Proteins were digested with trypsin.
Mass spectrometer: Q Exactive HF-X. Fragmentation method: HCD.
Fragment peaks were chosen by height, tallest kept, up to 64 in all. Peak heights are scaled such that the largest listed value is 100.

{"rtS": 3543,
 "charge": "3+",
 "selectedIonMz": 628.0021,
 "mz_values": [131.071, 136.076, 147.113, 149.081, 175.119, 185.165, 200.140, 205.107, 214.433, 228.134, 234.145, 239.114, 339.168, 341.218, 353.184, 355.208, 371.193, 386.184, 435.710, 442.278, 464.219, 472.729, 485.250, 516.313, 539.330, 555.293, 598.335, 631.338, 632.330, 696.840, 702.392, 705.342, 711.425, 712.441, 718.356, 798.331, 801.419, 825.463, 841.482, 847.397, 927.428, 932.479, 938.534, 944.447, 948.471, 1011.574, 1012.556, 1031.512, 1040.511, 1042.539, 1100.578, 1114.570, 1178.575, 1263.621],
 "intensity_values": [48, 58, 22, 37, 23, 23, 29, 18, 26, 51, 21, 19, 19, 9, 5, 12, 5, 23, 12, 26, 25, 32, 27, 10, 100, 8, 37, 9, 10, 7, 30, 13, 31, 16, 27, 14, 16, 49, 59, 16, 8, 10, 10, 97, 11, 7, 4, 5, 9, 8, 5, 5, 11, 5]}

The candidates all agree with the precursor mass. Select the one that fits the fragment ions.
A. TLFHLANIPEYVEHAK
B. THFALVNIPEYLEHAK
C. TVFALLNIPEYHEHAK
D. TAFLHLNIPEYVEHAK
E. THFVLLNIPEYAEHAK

Answer: E

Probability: 0.99
Annotation:
- 136.08: Imm-Y
- 147.11: y1
- 200.14: y2-18
- 228.13: internal LN
- 239.11: b2
- 341.22: internal LLN
- 355.21: y3
- 386.18: b3
- 464.22: y8-17^2+
- 472.73: y8^2+
- 485.25: b4
- 555.29: y5
- 598.34: b5
- 711.43: b6
- 718.36: y6
- 825.46: b7
- 847.40: y7
- 927.43: y8-17
- 944.45: y8
- 1040.51: y9-17